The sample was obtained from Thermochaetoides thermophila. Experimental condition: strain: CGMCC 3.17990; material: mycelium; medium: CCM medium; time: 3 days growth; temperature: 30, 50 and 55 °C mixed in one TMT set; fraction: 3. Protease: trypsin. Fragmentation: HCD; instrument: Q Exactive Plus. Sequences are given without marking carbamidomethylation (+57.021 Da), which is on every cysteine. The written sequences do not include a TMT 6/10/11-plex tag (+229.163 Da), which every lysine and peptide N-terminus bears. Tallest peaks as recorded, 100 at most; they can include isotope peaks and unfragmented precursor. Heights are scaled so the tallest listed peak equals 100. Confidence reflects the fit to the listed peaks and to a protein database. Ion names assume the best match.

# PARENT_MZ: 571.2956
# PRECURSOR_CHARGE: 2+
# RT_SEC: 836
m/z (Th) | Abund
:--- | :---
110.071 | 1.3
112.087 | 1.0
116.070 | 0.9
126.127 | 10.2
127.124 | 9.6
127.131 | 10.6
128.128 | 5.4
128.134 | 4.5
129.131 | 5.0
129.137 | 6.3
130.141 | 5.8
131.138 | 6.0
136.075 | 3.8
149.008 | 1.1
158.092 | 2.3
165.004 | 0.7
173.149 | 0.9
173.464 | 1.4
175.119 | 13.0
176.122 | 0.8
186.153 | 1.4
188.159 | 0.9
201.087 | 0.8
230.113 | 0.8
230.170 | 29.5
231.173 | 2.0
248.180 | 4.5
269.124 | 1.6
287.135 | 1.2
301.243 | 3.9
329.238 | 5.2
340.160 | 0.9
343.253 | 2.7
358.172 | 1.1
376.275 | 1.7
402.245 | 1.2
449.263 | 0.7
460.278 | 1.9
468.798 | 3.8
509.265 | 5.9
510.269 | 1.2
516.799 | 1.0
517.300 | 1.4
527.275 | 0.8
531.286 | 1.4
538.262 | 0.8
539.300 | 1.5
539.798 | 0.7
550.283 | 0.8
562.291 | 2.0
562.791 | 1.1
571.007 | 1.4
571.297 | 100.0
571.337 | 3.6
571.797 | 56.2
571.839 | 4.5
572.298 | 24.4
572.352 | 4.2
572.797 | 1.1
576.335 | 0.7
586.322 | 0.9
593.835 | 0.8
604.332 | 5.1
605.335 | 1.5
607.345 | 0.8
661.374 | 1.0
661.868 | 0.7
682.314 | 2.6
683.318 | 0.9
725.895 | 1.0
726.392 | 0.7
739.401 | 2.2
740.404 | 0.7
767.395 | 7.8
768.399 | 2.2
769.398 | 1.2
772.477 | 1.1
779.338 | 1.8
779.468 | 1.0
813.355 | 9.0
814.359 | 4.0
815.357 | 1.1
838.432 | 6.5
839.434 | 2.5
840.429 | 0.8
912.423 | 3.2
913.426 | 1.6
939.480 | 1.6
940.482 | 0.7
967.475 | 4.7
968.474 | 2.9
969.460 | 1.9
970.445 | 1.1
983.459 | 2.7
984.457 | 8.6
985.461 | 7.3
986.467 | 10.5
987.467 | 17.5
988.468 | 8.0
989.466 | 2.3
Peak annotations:
175.119,y(1)
538.262,y(4)
682.314,y(6)
813.355,y(7)
329.238,b(1)
460.278,b(2)
517.300,b(3)
604.332,b(4)
767.395,b(5)
838.432,b(6)
967.475,b(7)
158.092,y(1)-17
287.135,y(2)-17
358.172,y(3)-17
586.322,b(4)-18
301.243,a(1)
576.335,a(4)
739.401,a(5)
939.480,a(7)
562.291,precursor-18(2+)
571.297,precursor(2+)
112.087,imm(R-17)
136.075,imm(Y)
230.170,tag ion
126.127,reporter ion
127.124,reporter ion
127.131,reporter ion
128.128,reporter ion
128.134,reporter ion
129.131,reporter ion
129.137,reporter ion
130.141,reporter ion
131.138,reporter ion
176.122,y(1)+i
231.173,tag ion+i
562.791,precursor-18(2+)+i
571.797,precursor(2+)+i
572.298,precursor(2+)+2i
572.797,precursor(2+)+3i
605.335,b(4)+i
683.318,y(6)+i
740.404,a(5)+i
768.399,b(5)+i
769.398,b(5)+2i
814.359,y(7)+i
815.357,y(7)+2i
839.434,b(6)+i
940.482,a(7)+i
968.474,b(7)+i
First choice: VMGSYAER (confident)
Modifications: only the fixed ones | Mass error: -3.0 ppm | Residues whose order the peaks leave open: none